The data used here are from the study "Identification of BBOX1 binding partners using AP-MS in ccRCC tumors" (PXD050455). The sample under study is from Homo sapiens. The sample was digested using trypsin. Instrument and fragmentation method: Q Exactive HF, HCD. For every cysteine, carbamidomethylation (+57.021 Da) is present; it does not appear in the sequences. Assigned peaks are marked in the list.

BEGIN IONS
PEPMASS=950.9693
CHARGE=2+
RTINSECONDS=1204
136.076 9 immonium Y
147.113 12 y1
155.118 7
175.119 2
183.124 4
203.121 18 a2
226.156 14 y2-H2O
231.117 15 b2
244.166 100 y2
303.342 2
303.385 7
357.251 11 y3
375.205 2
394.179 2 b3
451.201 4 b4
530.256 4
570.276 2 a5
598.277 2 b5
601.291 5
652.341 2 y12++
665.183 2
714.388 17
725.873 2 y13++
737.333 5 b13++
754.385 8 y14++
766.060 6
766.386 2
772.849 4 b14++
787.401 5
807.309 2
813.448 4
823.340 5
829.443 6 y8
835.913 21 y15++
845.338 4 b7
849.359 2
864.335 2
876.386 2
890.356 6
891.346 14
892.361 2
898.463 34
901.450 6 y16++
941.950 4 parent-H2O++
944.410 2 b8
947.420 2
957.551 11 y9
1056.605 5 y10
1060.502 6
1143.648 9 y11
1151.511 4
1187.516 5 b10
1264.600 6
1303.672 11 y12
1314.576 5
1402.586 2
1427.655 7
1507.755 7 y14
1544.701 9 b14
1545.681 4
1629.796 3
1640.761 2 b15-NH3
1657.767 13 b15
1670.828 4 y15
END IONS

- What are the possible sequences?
  VMYGFCSVKDSQAALPK
Certainty: firm

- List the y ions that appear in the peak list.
  y1, y2, y3, y8, y9, y10, y11, y12, y13, y14, y15 and y16.